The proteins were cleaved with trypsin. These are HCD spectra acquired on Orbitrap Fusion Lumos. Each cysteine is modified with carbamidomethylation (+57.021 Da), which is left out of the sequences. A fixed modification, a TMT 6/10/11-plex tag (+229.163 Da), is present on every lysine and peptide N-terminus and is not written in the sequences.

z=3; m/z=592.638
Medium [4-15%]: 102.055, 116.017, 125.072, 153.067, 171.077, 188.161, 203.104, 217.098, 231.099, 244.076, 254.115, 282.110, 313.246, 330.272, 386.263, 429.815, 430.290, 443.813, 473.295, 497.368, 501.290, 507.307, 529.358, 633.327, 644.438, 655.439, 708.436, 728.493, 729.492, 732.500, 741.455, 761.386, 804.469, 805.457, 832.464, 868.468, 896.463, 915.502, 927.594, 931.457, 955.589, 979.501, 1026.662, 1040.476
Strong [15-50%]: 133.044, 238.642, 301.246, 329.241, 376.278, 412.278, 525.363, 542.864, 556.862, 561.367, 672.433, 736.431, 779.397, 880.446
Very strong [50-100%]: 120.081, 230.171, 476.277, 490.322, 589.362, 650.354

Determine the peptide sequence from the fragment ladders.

The precursor's neutral mass is 1774.892 Da, given m/z 592.638 and charge 3+.

In the y series, reading runs from the C-terminus and begins at water plus a proton (19.018):
y1 376.278: +357.260 = K(+229.16)
y2 490.322: +114.044 = N
y3 650.354: +160.032 = C(+57.02)
y4 779.397: +129.043 = E
y5 880.446: +101.049 = T
y6 1040.476: +160.030 = C(+57.02)
Difference between MH+ and the last y ion: 735.42 = unidentified residues

b-ion series, N-terminus onward, starting at 1.007 (a proton):
b1 329.241: +328.234 = V with the terminal +229.16
b? 736.431: +407.190 = unidentified residues
b? 896.463: +160.032 = C(+57.02)

From these steps alone: V[gap 407.190]CTECNK.

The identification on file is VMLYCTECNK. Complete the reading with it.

407.190 = MLY (calculated 407.188)
Peptide mass: 1774.882 Da (calculated).

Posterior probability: 99%
Fragment ions: 102.06 [Imm-E] | 133.04 [Imm-C(cam)] | 230.17 [whole tag] | 301.25 [a1] | 329.24 [b1] | 376.28 [y1] | 473.30 [y2-NH3] | 490.32 [y2] | 633.33 [y3-NH3] | 650.35 [y3] | 708.44 [a4] | 736.43 [b4] | 761.39 [y4-H2O] | 779.40 [y4] | 868.47 [a5] | 880.45 [y5] | 896.46 [b5] | 979.50 [b6-H2O] | 1040.48 [y6]